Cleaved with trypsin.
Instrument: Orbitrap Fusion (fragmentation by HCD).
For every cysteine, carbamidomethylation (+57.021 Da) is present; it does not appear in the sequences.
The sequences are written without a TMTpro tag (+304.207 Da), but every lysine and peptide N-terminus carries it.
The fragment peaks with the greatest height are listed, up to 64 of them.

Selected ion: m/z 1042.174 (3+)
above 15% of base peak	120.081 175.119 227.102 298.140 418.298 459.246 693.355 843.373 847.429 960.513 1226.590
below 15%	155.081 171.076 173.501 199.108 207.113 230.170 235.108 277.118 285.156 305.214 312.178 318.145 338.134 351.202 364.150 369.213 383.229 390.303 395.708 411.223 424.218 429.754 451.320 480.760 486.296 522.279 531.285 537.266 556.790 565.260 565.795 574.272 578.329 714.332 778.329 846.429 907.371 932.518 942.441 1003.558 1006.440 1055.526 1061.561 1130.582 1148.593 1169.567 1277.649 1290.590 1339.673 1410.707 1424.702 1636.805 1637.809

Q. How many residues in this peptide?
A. 25 residues.

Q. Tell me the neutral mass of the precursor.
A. Applying (m/z − 1.00728) × 3 yields 3123.500 Da.

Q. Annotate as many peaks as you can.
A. 693.355 b3, 847.429 b5, 298.140 int PEA, 227.102 int EP, 459.246 y3, 418.298 b1, 120.081 immonium F, 960.513 b6, 1226.590 y11-64, 175.119 y1, 843.373 y7-64, 714.332 y6-64, 942.441 y8-64, 578.329 b2, 1424.702 b10, 199.108 int EP-28, 207.113 int SF-28, 1130.582 b8-18, 1637.809 y15-64 13C, 907.371 y7, 1006.440 y8, 1061.561 b7, 390.303 a1, 1636.805 y15-64, 778.329 y6, 1290.590 y11, 932.518 a6, 1055.526 y9-64, 305.214 cleaved tag, 312.178 y2, 277.118 int FE, 1339.673 y12-64, 1148.593 b8, 155.081 int PG, 235.108 int SF, 285.156 int LGN, 574.272 y4, 1169.567 y10-64, 369.213 int PGLT, 411.223 int PEAL, 1277.649 b9-18, 364.150 int SFE, 1410.707 y13-64

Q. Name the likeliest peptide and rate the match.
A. ICDPGLTSFEPEALGNLVEGM(ox)DFHR
Conf.: 99%
Could also be: none found

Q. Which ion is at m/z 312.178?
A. You are looking at y2 at m/z 312.178, which corresponds to the last 2 residues (HR), charge 1+.